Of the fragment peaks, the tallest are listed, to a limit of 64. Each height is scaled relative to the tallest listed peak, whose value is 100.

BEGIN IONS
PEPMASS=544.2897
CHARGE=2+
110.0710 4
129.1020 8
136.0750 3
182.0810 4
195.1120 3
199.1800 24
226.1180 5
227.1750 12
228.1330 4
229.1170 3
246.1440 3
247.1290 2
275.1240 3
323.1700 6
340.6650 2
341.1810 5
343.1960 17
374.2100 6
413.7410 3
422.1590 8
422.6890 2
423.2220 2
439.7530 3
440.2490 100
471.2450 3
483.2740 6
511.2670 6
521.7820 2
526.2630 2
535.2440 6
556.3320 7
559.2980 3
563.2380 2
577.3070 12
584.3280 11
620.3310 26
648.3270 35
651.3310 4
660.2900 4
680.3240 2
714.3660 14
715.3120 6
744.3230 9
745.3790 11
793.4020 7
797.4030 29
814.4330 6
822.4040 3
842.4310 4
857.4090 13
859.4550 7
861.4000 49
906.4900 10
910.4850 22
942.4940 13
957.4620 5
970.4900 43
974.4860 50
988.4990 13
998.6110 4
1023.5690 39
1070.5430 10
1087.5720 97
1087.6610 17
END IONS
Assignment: ILM(+15.99)HHPPQV
Match confidence: near certain, 99%
Modified residues: oxidation on M3 | Calculated mass: 1086.5644 Da | Bond coverage: 8 of 8 | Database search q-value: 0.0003
Peak identities: {"imm H": 110.0710, "int(PP)": 195.1120, "a2+": 199.1800, "int(PQ)": 226.1180, "b2+": 227.1750, "y2-H2O+": 228.1330, "y2-NH3+": 229.1170, "y2+": 246.1440, "b4-H2O++": 247.1290, "int(HH)": 275.1240, "int(PPQ)": 323.1700, "y3+": 343.1960, "b3+": 374.2100, "int(M(+15.99)HH)": 422.1590, "y7-NH3++": 422.6890, "y4-NH3+": 423.2220, "y4+": 440.2490, "a4+": 483.2740, "b4+": 511.2670, "int(LM(+15.99)HH)": 535.2440, "y5+": 577.3070, "b5-CH4SO+": 584.3280, "a5+": 620.3310, "b5+": 648.3270, "y6+": 714.3660, "b6+": 745.3790, "y7-CH4SO+": 797.4030, "a7+": 814.4330, "b7+": 842.4310, "y7+": 861.4000, "b8-CH4SO+": 906.4900, "y8-CH4SO+": 910.4850, "a8+": 942.4940, "y8-NH3+": 957.4620, "b8+": 970.4900, "y8+": 974.4860, "p+": 1087.5720}

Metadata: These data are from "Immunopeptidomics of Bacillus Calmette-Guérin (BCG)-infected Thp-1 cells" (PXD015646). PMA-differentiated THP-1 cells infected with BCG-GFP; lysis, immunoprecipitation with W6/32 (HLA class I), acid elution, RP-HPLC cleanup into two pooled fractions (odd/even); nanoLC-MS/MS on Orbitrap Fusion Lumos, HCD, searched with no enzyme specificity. Conditions of this sample: organism: Homo sapiens infected with Mycobacterium bovis BCG; strain: THP-1; material: macrophage-like cells (PMA-differentiated); treatment: infection with BCG-GFP; extract: HLA class I-bound peptides (W6/32 immunoprecipitation); fraction: pooled odd HPLC fractions. The spectra come from peptides that were not subjected to protease digestion. Tandem mass spectra were obtained on Orbitrap Fusion Lumos.